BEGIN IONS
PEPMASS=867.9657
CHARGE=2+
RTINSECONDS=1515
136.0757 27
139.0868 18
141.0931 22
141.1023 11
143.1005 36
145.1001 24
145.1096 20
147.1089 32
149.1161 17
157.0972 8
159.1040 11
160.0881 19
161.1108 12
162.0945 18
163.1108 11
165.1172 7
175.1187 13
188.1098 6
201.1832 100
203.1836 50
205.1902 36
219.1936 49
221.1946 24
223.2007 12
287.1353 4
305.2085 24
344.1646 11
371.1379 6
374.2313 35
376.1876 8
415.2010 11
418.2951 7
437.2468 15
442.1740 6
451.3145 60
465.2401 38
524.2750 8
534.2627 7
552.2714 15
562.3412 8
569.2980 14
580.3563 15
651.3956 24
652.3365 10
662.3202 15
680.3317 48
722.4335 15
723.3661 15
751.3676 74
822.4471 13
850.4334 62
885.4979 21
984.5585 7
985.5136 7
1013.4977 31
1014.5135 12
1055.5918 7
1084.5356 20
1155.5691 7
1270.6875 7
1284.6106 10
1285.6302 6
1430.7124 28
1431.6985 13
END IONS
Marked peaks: 451.3145: y1 +K[iTRAQ8plex], 580.3563: y2 +E, 651.3956: y3 +A, 722.4335: y4 +A, 885.4979: y5 +Y, 984.5585: y6 +V, 1055.5918: y7 +A, 1270.6875: y9 +SQ, 465.2401: b1 +[iTRAQ8plex]-C[Carbamidomethyl], 552.2714: b2 +S, 680.3317: b3 +Q, 751.3676: b4 +A, 850.4334: b5 +V, 1013.4977: b6 +Y, 1084.5356: b7 +A, 1155.5691: b8 +A, 1284.6106: b9 +E, 562.3412: y2-18, 534.2627: b2-18, 662.3202: b3-18, 437.2468: a1, 524.2750: a2, 652.3365: a3, 723.3661: a4, 287.1353: int(SQA), 136.0757: Imm-Y, 305.2085: tag ion
Candidate: [iTRAQ8plex]-C[Carbamidomethyl]SQAVYAAEK[iTRAQ8plex]
How sure: very strong
Mods: an iTRAQ 8-plex tag on the N-terminus, carbamidomethylation on C1 and an iTRAQ 8-plex tag on K10; Calculated mass: 1733.9232 Da; Mass error: -3.6 ppm; Share of listed intensity explained: 45%; Bond coverage: 9 of 9; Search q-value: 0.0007; Source protein: Cysteine and glycine-rich protein 1 (CSRP1, P21291); Precursor neutral mass: 1733.917 Da; Stretches of unproven order: none

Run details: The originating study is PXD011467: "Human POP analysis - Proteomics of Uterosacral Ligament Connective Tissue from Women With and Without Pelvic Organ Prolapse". Taxonomy: Homo sapiens. Proteins were cut into peptides with trypsin. The mass spectrometer used for acquisition was Q Exactive.